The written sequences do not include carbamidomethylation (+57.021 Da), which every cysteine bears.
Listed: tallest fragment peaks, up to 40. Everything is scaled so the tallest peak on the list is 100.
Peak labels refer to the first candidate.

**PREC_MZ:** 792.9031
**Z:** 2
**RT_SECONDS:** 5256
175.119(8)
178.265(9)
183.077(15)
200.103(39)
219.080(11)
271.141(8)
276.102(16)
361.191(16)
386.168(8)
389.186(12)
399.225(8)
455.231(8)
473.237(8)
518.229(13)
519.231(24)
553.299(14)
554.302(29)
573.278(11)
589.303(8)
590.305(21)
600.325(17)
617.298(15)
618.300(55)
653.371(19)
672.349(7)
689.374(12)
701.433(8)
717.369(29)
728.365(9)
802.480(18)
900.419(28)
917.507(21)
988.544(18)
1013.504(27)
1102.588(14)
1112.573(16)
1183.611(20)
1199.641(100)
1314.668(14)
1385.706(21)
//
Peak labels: 175.119 [y1 +R], 701.433 [y6], 802.480 [y7 +T], 917.507 [y8 +D], 988.544 [y9 +A], 1102.588 [y10 +N], 1199.641 [y11 +P], 600.325 [y11²⁺], 1314.668 [y12 +D], 1385.706 [y13 +A], 200.103 [b2 +AQ], 271.141 [b3 +A], 386.168 [b4 +D], 183.077 [b2-NH3]
Possible identities:
1) AQADPNADTTALLQR [99%]
PTMs: none | Formula: C65H109N21O25 | Mass error: +0.8 ppm | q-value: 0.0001 | Residues the ladder does not order: A1-Q2, T10-Q14

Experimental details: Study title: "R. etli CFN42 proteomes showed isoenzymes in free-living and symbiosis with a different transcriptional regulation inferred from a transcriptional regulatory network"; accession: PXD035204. The sample comes from Rhizobium etli CFN 42. The digestion used trypsin. Tandem mass spectra were obtained on LTQ by means of HCD fragmentation.